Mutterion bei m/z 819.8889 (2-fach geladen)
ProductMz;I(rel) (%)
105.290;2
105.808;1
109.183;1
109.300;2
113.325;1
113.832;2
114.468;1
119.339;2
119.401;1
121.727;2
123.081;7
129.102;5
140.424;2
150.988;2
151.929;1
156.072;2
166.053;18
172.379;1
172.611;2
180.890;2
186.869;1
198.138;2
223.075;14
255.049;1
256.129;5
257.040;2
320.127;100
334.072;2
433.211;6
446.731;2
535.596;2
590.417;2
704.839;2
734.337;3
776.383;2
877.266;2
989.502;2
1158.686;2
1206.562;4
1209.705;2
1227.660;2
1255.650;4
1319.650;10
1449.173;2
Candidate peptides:
- SKM[Oxidation]EELTSGLNLPGM[Oxidation], 90%
PTMs: oxidation on M3 and oxidation on M15
Theoretical neutral mass: 1637.7641 Da
Error: -0.5 ppm
Backbone bonds with an ion: 5 of 14
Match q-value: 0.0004
Protein match: Nucleoid-associated protein slr1847 (slr1847, P73057)
Organism: Synechocystis sp.
Precursor neutral mass: 1637.763 Da
Peaks accounted for:
ion	m/z
y(1)	166.053
y(2)	223.075
y(3)-CH4SO	256.129
y(3)	320.127
y(4)	433.211
b(6)	734.337
b(11)	1206.562
b(12)-CH4SO	1255.650
b(12)	1319.650

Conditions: The sample analysed here came from Synechocystis sp. PCC 6803. The study combined ribosome profiling and deep proteomics to identify nested genes in the cyanobacterium Synechocystis sp. PCC 6803. FLAG-tagged proteins, including nested-gene products and their host-gene products, with sfGFP-FLAG as control, were expressed from a rhamnose-inducible plasmid and subjected to anti-FLAG co-immunoprecipitation in triplicate. Sample details: strain: PCC 6803; material: cells; genotype: wild type with plasmid pVZ322S expressing Chr1_116115-3xFLAG; treatment: bait: Chr1_116115-3xFLAG; time: 24 h after rhamnose induction; medium: CD medium (high-density cultivation); extract: anti-FLAG co-immunoprecipitation eluate. Digestion enzyme: trypsin. The instrument used was Q Exactive HF. Processing: isotope clusters collapsed and converted to charge 1; other peaks left as measured.